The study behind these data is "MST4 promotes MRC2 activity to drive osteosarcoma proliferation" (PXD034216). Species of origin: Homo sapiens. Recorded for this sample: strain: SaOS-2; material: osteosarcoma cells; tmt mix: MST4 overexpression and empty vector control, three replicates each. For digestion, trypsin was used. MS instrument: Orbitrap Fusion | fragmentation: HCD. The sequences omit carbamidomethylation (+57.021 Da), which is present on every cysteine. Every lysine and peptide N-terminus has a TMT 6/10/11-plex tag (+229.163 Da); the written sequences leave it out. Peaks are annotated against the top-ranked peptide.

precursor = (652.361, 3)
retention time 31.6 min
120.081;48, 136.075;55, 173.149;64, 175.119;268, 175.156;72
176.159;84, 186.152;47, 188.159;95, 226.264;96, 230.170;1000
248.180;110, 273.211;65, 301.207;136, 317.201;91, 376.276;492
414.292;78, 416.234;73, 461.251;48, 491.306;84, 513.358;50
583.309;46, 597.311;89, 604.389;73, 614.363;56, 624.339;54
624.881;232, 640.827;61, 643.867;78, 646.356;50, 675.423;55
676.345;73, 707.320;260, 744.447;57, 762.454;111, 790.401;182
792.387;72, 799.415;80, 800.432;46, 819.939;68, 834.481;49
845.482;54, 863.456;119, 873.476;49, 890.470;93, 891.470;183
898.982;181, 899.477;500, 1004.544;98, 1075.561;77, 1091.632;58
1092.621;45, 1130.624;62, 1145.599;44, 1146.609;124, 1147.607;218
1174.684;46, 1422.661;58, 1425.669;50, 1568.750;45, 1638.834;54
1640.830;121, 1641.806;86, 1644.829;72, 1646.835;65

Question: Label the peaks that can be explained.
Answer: 376.276 is y1 +K, 491.306 is y2 +D, 604.389 is y3 +L, 675.423 is y4 +A, 762.454 is y5 +S, 624.881 is y7^2 +KE, 819.939 is y11^2, 317.201 is b1 +S, 461.251 is b3 +SG, 707.320 is b5 +MD, 597.311 is b7^2 +KE, 640.827 is b8^2 +S, 676.345 is b9^2 +A, 790.401 is b11^2 +LD, 744.447 is y5-H2O, 873.476 is y6-H2O, 646.356 is parent-H2O^3, 230.170 is cleaved tag

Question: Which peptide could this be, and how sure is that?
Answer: SSGMDKESALDK
Estimated probability: 0.99

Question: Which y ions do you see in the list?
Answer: y1, y2, y3, y4, y5, y7 and y11.